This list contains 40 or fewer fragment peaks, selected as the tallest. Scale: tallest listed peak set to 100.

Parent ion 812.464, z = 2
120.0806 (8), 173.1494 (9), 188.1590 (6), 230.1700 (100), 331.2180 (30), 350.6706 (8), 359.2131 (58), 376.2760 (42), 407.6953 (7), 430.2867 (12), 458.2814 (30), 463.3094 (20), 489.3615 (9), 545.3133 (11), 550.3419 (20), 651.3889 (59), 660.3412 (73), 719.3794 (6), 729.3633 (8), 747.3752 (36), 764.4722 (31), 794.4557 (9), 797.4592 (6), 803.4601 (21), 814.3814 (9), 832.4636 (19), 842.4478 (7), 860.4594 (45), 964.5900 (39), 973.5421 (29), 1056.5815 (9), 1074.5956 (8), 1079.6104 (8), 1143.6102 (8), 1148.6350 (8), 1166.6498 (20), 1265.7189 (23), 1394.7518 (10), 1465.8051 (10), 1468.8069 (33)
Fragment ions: 376.2760 (y1), 463.3094 (y2), 550.3419 (y3), 651.3889 (y4), 764.4722 (y5), 964.5900 (y7), 1079.6104 (y8), 1166.6498 (y9), 1265.7189 (y10), 359.2131 (b1), 458.2814 (b2), 545.3133 (b3), 660.3412 (b4), 747.3752 (b5), 860.4594 (b6), 973.5421 (b7), 1074.5956 (b8), 1148.6350 (y9-H2O), 729.3633 (b5-H2O), 842.4478 (b6-H2O), 1056.5815 (b8-H2O), 1143.6102 (b9-H2O), 331.2180 (a1), 430.2867 (a2), 719.3794 (a5), 832.4636 (a6), 803.4601 (precursor-H2O 2+), 230.1700 (whole tag)
Top hit: [TMT6plex]-EVSDSLLTSSK[TMT6plex] 99%
Mods: a TMT 6/10/11-plex tag on the N-terminus and a TMT 6/10/11-plex tag on K11 | Theoretical neutral mass: 1622.9133 Da | Explained intensity: 86% | Bond coverage: 10 of 10 | Protein: Perilipin (PLIN2, A0A8C0MGR0) | Location: 365-375

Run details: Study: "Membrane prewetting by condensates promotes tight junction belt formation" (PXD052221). This one is from Canis lupus familiaris. Time-resolved APEX2 proximity proteomics of ZO-1 in MDCK-II cells after a calcium switch, to follow how tight junction composition changes during belt assembly. Samples are compared with the calcium-depleted state (time zero) using TMT10plex labelling. Sample conditions: strain: MDCK-II. Digestion: trypsin. What were the spectra measured on? Orbitrap Fusion Lumos.